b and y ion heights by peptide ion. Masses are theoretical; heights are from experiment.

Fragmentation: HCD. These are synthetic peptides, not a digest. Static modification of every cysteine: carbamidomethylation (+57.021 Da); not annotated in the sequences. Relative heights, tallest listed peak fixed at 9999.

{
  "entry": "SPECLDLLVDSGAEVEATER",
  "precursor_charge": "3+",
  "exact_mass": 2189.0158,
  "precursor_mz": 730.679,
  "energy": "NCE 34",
  "data": {"175.119": [7548, "y1"], "185.092": [707, "b2"], "304.162": [1177, "y2"], "314.135": [398, "b3"], "405.209": [2035, "y3"], "474.165": [793, "b4"], "476.246": [6655, "y4"], "587.249": [633, "b5"], "605.289": [9999, "y5"], "702.276": [3676, "b6"], "704.357": [9599, "y6"], "815.360": [7153, "b7"], "833.400": [8637, "y7"], "904.437": [3503, "y8"], "928.444": [8319, "b8"], "961.458": [5034, "y9"], "1027.513": [2457, "b9"], "1048.491": [4914, "y10"], "1163.517": [6367, "y11"], "1262.586": [1202, "y12"]}
}

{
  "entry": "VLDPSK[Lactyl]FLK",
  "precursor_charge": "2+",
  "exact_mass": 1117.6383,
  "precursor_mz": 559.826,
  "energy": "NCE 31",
  "data": {"147.113": [2137, "y1"], "213.160": [4047, "b2"], "260.197": [246, "y2"], "328.187": [2097, "b3"], "396.237": [2099, "y6^2"], "407.265": [873, "y3"], "425.239": [154, "b4"], "430.232": [203, "b7^2"], "453.750": [168, "y7^2"], "510.292": [100, "y8^2"], "512.271": [103, "b5"], "607.381": [459, "y4"], "694.413": [1097, "y5"], "791.466": [9999, "y6"], "859.456": [142, "b7"], "906.493": [6127, "y7"], "1019.577": [1158, "y8"]}
}

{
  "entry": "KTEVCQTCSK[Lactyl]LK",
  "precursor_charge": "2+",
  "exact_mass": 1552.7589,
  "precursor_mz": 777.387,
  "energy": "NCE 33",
  "data": {"147.113": [7320, "y1"], "230.150": [4990, "b2"], "260.197": [9999, "y2"], "359.193": [3986, "b3"], "458.261": [3847, "b4"], "460.313": [3663, "y3"], "547.345": [3821, "y4"]}
}

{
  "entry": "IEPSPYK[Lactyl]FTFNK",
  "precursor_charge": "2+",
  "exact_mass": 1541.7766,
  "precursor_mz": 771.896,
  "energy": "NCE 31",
  "data": {"147.113": [1788, "y1"], "243.134": [4709, "b2"], "261.156": [1360, "y2"], "408.224": [1379, "y3"], "509.272": [1149, "y4"], "510.263": [1183, "y7^2"], "524.271": [75, "b5"], "558.790": [9999, "y8^2"], "602.306": [1649, "y9^2"], "641.821": [232, "b10^2"], "650.832": [4260, "y10^2"], "656.340": [3408, "y5"], "856.456": [2678, "y6"], "887.451": [168, "b7"], "1019.520": [1423, "y7"], "1116.572": [5639, "y8"], "1135.567": [31, "b9"], "1203.604": [1981, "y9"], "1282.635": [169, "b10"], "1300.657": [4023, "y10"]}
}

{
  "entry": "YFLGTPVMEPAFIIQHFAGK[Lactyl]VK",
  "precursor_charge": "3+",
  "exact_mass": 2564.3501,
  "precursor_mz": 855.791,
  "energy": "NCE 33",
  "data": {"147.113": [3855, "y1"], "246.181": [1010, "y2"], "311.139": [9999, "b2"], "424.223": [1598, "b3"], "429.745": [759, "y7^2"], "503.319": [2209, "y4"], "574.356": [2095, "y5"], "721.424": [2282, "y6"], "764.438": [5732, "y13^2"], "828.959": [978, "y14^2"], "858.483": [3098, "y7"], "894.479": [1876, "y15^2"], "986.542": [2842, "y8"], "992.540": [3879, "y17^2"], "1099.626": [3239, "y9"], "1212.710": [2746, "y10"], "1359.778": [1914, "y11"], "1527.868": [8788, "y13"]}
}

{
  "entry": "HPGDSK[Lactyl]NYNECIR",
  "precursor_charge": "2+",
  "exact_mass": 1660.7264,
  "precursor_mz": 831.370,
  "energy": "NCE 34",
  "data": {"175.119": [2751, "y1"], "235.119": [9999, "b2"], "288.203": [712, "y2"], "292.140": [207, "b3"], "407.167": [363, "b4"], "1427.622": [2090, "y11"]}
}

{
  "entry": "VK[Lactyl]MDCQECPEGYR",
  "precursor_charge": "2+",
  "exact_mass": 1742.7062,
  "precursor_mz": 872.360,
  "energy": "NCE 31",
  "data": {"175.119": [7934, "y1"], "300.192": [9999, "b2"], "338.182": [854, "y2"], "395.204": [3115, "y3"], "431.232": [2386, "b3"], "546.259": [1229, "b4"], "621.299": [4172, "y5"], "675.262": [693, "b10^2"], "1313.489": [1316, "y10"]}
}

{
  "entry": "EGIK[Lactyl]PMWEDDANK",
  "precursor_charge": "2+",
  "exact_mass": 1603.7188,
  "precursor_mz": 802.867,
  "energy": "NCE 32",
  "data": {"147.113": [6952, "y1"], "187.071": [3115, "b2"], "261.156": [1232, "y2"], "300.155": [1349, "b3"], "332.193": [626, "y3"], "447.220": [1859, "y4"], "500.271": [2178, "b4"], "553.235": [1477, "y9^2"], "562.247": [1435, "y5"], "597.324": [318, "b5"], "637.274": [499, "b10^2"], "653.293": [813, "y10^2"], "691.289": [2024, "y6"], "728.365": [579, "b6"], "729.814": [224, "b12^2"], "738.345": [853, "y12^2"], "877.369": [1888, "y7"], "1008.409": [1084, "y8"], "1105.462": [9999, "y9"], "1305.578": [1249, "y10"], "1458.621": [1022, "b12"]}
}

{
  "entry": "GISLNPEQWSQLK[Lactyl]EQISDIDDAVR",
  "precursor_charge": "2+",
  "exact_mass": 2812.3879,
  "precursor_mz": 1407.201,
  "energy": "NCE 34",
  "data": {"175.119": [8476, "y1"], "258.145": [4233, "b3"], "274.187": [1859, "y2"], "345.224": [7280, "y3"], "460.251": [7685, "y4"], "575.278": [4694, "y5"], "688.362": [8598, "y6"], "711.367": [2073, "b7"], "803.389": [3650, "y7"], "890.421": [9999, "y8"], "1003.505": [4624, "y9"], "1131.564": [5048, "y10"], "1260.607": [9184, "y11"], "1460.723": [7074, "y12"], "1573.807": [3669, "y13"], "1788.897": [4431, "y15"]}
}